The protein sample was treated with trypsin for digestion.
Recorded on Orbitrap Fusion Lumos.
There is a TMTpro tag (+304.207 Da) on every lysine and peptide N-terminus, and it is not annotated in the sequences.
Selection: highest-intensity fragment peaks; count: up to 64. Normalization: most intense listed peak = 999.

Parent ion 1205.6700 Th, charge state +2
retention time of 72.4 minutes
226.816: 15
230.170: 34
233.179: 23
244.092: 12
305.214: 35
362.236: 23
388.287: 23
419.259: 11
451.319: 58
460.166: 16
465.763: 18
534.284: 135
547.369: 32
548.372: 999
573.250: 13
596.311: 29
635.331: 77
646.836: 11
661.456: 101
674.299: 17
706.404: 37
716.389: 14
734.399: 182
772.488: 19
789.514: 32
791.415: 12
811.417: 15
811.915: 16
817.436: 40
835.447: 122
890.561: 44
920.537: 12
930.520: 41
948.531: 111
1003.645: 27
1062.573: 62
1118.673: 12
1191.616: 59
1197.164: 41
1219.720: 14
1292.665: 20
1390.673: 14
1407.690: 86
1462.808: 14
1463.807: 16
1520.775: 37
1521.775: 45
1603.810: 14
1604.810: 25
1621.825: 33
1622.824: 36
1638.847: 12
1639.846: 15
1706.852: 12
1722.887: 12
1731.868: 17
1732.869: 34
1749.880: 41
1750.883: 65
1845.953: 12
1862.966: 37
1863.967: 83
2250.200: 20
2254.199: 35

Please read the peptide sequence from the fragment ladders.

The neutral mass of the precursor (m/z 1205.6700, 2+) is 2409.325 Da.

y ions: C-terminus first, starting mass water plus a proton (19.018):
y1 451.319: +432.301 = K(+304.21)
y2 548.372: +97.053 = P
y3 661.456: +113.084 = L/I
y4 789.514: +128.058 = Q
y5 890.561: +101.047 = T
y6 1003.645: +113.084 = L/I
y7 1118.673: +115.028 = D
y8 1219.720: +101.047 = T
y10 1462.808: +243.088 = maybe D + Q, or E + N, or G + W; order not shown
What is left from the last y ion to MH+: 947.52 = a gap (residues unknown)

The b ladder begins at 1.007 (a proton) and is read from the N-terminus:
b1 362.236: +361.229 = G with the terminal +304.21
b2 419.259: +57.023 = G
b3 534.284: +115.025 = D
b4 635.331: +101.047 = T
b5 734.399: +99.068 = V
b6 835.447: +101.048 = T
b7 948.531: +113.084 = L/I
b8 1062.573: +114.042 = N
b9 1191.616: +129.043 = E
b10 1292.665: +101.049 = T
b11 1407.690: +115.025 = D
b12 1520.775: +113.085 = L/I
b13 1621.825: +101.050 = T
b14 1749.880: +128.055 = Q
b15 1862.966: +113.086 = L/I
From the last b ion to the whole peptide (MH+, less water): 529.36 = maybe K(+304.21) + P; order not shown

The spectrum is assigned to GGDTVTLNETDLTQIPK, calculated mass 2409.325 Da. Note that the steps do not separate L from I.

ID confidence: 99%
Assignments: 244.092 is internal-NE | 305.214 is whole tag | 362.236 is b1 | 419.259 is b2 | 451.319 is y1 | 460.166 is internal-NETD | 534.284 is b3 | 548.372 is y2 | 635.331 is b4 | 661.456 is y3 | 706.404 is a5 | 716.389 is b5-H2O | 734.399 is b5 | 772.488 is y4-NH3 | 789.514 is y4 | 817.436 is b6-H2O | 835.447 is b6 | 890.561 is y5 | 920.537 is a7 | 930.520 is b7-H2O | 948.531 is b7 | 1003.645 is y6 | 1062.573 is b8 | 1118.673 is y7 | 1191.616 is b9 | 1197.164 is parent-NH3²⁺ | 1219.720 is y8 | 1292.665 is b10 | 1390.673 is b11-NH3 | 1407.690 is b11 | 1462.808 is y10 | 1463.807 is y10 M+1 | 1520.775 is b12 | 1521.775 is b12 M+1 | 1603.810 is b13-H2O | 1604.810 is b13-H2O M+1 | 1621.825 is b13 | 1622.824 is b13 M+1 | 1731.868 is b14-H2O | 1732.869 is b14-NH3 | 1749.880 is b14 | 1750.883 is b14 M+1 | 1845.953 is b15-NH3 | 1862.966 is b15 | 1863.967 is b15 M+1